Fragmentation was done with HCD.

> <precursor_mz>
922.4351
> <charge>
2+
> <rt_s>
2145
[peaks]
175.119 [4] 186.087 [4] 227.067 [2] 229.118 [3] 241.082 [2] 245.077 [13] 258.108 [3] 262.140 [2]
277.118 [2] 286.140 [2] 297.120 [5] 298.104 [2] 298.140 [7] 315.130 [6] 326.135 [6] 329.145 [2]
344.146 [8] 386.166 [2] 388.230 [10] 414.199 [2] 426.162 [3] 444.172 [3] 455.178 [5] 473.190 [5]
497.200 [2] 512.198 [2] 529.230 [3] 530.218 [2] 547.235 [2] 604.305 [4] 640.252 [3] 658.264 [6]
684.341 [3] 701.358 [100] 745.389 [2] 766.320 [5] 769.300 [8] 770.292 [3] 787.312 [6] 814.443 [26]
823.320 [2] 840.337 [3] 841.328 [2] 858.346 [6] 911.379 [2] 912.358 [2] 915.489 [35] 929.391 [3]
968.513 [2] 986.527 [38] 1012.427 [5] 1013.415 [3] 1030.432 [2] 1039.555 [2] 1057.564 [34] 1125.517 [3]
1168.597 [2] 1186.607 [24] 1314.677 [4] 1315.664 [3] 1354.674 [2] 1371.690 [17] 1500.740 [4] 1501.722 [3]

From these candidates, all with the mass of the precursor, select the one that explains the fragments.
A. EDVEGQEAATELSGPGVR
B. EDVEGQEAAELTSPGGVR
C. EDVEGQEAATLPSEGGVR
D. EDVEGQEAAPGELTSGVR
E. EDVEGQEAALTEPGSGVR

C fits best. Matched b and y ions per candidate: 18 for A, 17 for B, 20 for C, 16 for D and 17 for E.

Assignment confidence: confident
What each peak is:
  175.119 y1
  186.087 GQ internal
  227.067 b2-H2O
  229.118 VE internal
  245.077 b2
  258.108 QE internal
  286.140 VEG internal
  297.120 EGQ-H2O internal
  315.130 EGQ internal
  326.135 b3-H2O
  329.145 QEA internal
  344.146 b3
  386.166 GQEA internal
  388.230 y4
  414.199 VEGQ internal
  444.172 EGQE internal
  455.178 b4-H2O
  473.190 b4
  512.198 b5-H2O
  604.305 y6
  640.252 b6-H2O
  658.264 b6
  701.358 y7
  769.300 b7-H2O
  770.292 b7-NH3
  787.312 b7
  814.443 y8
  840.337 b8-H2O
  841.328 b8-NH3
  858.346 b8
  911.379 b9-H2O
  912.358 b9-NH3
  915.489 y9
  929.391 b9
  968.513 y10-H2O
  986.527 y10
  1012.427 b10-H2O
  1013.415 b10-NH3
  1030.432 b10
  1039.555 y11-H2O
  1057.564 y11
  1125.517 b11-H2O
  1168.597 y12-H2O
  1186.607 y12
  1314.677 y13
  1371.690 y14
  1500.740 y15